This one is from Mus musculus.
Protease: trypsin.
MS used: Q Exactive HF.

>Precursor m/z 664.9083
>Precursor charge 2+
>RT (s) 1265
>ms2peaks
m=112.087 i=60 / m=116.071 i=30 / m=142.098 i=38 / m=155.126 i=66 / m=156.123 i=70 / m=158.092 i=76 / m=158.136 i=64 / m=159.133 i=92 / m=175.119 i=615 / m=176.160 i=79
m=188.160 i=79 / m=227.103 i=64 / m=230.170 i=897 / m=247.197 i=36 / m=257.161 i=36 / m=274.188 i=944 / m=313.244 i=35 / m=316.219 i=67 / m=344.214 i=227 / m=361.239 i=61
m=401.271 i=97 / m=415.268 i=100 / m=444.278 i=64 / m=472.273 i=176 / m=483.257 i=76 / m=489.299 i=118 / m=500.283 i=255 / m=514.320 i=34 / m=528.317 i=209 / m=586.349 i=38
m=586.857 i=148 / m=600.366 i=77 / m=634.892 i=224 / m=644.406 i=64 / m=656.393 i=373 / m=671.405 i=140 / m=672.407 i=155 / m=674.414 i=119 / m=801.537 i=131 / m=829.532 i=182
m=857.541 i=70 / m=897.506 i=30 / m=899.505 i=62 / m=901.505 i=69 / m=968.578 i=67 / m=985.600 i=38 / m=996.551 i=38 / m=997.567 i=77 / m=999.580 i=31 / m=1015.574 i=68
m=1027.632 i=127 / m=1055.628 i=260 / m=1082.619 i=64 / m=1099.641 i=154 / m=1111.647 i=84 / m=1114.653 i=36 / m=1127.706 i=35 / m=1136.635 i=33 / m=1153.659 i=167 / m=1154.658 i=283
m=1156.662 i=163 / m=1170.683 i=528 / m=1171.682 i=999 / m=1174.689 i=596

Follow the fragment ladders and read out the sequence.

Precursor at m/z 664.9083 and 2+, hence neutral mass 1327.802 Da.

y series read C-terminus first; origin at water plus a proton (19.018):
y1 175.119: +156.101 = R
y2 274.188: +99.069 = V
y4 500.283: +226.095 = a gap that may be E + P (this step gives no order)
y5 857.541: +357.258 = K(+229.16)
y6 985.600: +128.059 = Q
Mass difference, last y ion to MH+: 343.21 = N with the terminal +229.16

b series, read from the N-terminus, starting from a proton (1.007):
b1 344.214: +343.207 = N with the terminal +229.16
b2 472.273: +128.059 = Q
b3 829.532: +357.259 = K(+229.16)
b5 1055.628: +226.096 = a gap that may be E + P (this step gives no order)
Interval from the last b ion to the full peptide (MH+ less H2O): 255.17 = a gap that may be R + V (this step gives no order)

Reading, N- to C-terminus: [+229.1629]-NQK[+229.1629]<226.096>VR (unresolved stretches are given as masses).

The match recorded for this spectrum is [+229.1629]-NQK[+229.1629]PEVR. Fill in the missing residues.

- PE: calculated 226.095, observed 226.096
Its calculated mass is 1327.798 Da, and the precursor gives 1327.802.

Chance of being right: 0.98
What each peak is: 112.087 imm. R-NH3, 158.092 y1-NH3+, 175.119 y1+, 230.170 intact tag, 257.161 y2-NH3+, 274.188 y2+, 316.219 a1+, 344.214 b1+, 444.278 a2+, 472.273 b2+, 483.257 y4-NH3+, 500.283 y4+, 528.317 b5++, 656.393 prec-NH3++, 801.537 a3+, 829.532 b3+, 857.541 y5+, 968.578 y6-NH3+, 985.600 y6+, 1027.632 a5+, 1055.628 b5+